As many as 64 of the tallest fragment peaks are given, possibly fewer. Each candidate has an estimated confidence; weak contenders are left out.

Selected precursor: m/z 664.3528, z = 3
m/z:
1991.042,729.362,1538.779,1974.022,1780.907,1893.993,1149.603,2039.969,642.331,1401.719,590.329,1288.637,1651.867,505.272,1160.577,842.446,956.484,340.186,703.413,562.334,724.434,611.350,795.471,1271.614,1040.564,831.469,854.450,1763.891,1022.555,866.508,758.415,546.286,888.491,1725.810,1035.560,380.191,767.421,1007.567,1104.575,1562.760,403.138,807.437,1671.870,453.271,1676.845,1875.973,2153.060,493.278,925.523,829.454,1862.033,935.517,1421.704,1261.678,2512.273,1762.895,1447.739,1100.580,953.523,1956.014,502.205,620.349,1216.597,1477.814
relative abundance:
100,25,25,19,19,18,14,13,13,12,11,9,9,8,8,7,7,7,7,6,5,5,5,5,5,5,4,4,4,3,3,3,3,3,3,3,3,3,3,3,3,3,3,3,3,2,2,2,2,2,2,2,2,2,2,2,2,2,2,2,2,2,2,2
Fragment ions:
- prec, 1991.042
- y6, 729.362
- y13, 1538.779
- y15, 1780.907
- y16, 1893.993
- b10, 1149.603
- y5, 642.331
- y12, 1401.719
- b5, 590.329
- y11, 1288.637
- y14, 1651.867
- y4, 505.272
- y10, 1160.577
- y7, 842.446
- y8, 956.484
- b3, 340.186
- b6, 703.413
- a5, 562.334
- y11-NH3, 1271.614
- b7, 831.469
- y15-NH3, 1763.891
- b8, 888.491
- b9, 1035.560
- int(ELH), 380.191
- a9, 1007.567
- b4, 453.271
- y16-H2O, 1875.973
- int(LELH), 493.278
- y15-H2O, 1762.895
Top candidate: PLELHIQGFNISHTQTR
Probability: 99%
Error: -0.9 ppm
Matched intensity: 73%
Order taken from the database: T14-R17

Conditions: The biological source of the sample is Mus musculus. The sample: treatment: proximity-dependent biotinylation of Lima1 interactors; extract: anti-biotin antibody enrichment of biotinylated peptides. Proteins were cut into peptides with trypsin. Instrument used: timsTOF Pro. Fragment m/z values are singly charged equivalents where a charge could be assigned, and as recorded otherwise.